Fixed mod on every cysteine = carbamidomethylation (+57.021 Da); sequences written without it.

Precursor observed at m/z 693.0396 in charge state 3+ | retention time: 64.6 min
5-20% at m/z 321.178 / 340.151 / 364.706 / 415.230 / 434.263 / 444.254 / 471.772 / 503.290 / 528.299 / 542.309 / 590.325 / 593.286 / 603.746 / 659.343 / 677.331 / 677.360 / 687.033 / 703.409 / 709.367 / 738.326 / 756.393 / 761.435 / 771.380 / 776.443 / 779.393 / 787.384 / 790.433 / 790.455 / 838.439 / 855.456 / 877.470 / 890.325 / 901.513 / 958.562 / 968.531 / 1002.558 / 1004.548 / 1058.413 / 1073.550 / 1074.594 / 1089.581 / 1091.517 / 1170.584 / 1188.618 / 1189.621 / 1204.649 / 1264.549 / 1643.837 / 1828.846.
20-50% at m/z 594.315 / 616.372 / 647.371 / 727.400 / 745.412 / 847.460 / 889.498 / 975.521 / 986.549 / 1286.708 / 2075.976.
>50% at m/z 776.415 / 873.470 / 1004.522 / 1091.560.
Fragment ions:
* 321.18 = y3 +SSK
* 434.26 = y4 +L
* 647.37 = y6 +NV
* 776.42 = y7 +E
* 889.50 = y8 +L
* 1004.52 = y9 +D
* 1091.56 = y10 +S
* 1204.65 = y11 +I
* 745.41 = b7
* 873.47 = b8 +Q
* 986.55 = b9 +I
* 1188.62 = b11 +SD
* 1643.84 = b15
* 1073.55 = y10-H2O
* 594.32 = y11-NH3²⁺
* 727.40 = b7-H2O
* 855.46 = b8-H2O
* 968.53 = b9-H2O
* 528.30 = b10-H2O²⁺
* 1170.58 = b11-H2O
* 958.56 = a9
* 687.03 = prec-H2O³⁺
Leading candidate: VKETSVTQISDLENVLSSK, very high
Modified residues: none
Chemical formula: C88H153N23O34
Bond coverage: 9 of 18
Neutral mass: 2076.097 Da
Likely co-fragmented peptide: VVKDQLFATVQGISGTGSLR [z=3] - y6 590.33, y7 677.36, y9 847.46, b8 901.51, y10 975.52, b9 1002.56, y11 1074.59, b12 1286.71

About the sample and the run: The biological source of the sample is Adineta vaga. Recorded for this sample: material: whole animal soluble protein extract. Proteins were digested with trypsin. Acquisition instrument: timsTOF Pro.